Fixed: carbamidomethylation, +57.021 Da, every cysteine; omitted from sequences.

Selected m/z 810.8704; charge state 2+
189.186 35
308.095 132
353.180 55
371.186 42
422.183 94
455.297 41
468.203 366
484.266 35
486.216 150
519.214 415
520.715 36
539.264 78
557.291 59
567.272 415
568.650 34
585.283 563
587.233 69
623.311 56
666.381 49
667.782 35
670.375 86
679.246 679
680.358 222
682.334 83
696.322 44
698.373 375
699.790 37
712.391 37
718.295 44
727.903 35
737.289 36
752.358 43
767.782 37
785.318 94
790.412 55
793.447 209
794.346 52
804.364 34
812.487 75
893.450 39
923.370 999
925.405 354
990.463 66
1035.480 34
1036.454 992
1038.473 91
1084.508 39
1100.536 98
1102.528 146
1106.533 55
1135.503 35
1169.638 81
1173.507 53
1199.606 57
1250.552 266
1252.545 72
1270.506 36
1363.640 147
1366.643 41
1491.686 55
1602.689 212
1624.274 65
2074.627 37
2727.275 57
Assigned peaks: 519.21 [y4]; 679.25 [y5 +C]; 923.37 [y7 +LM]; 1036.45 [y8 +I]; 1135.50 [y9 +V]; 1250.55 [y10 +D]; 1363.64 [y11 +L]; 682.33 [y11 2+]; 1491.69 [y12 +Q]; 371.19 [b3 +EQL]; 486.22 [b4 +D]; 585.28 [b5 +V]; 698.37 [b6 +I]; 1102.53 [b9 +LMC]; 353.18 [b3-H2O]; 468.20 [b4-H2O]; 567.27 [b5-H2O]; 680.36 [b6-H2O]; 793.45 [b7-H2O]; 1084.51 [b9-H2O]; 557.29 [a5]; 670.38 [a6]
Best match: EQLDVILMCPDCK
Chance of being right: 0.99
Intensity explained: 70%; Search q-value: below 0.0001; Measured neutral mass: 1619.726 Da

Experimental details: Species of origin: Periconia digitata. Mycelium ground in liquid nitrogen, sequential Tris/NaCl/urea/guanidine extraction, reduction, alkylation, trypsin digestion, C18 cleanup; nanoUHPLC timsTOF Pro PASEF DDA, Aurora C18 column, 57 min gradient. Sample conditions: strain: Y3 (CNCM I-4278); material: mycelium. Digestion enzyme: trypsin. Analysis was carried out on timsTOF Pro.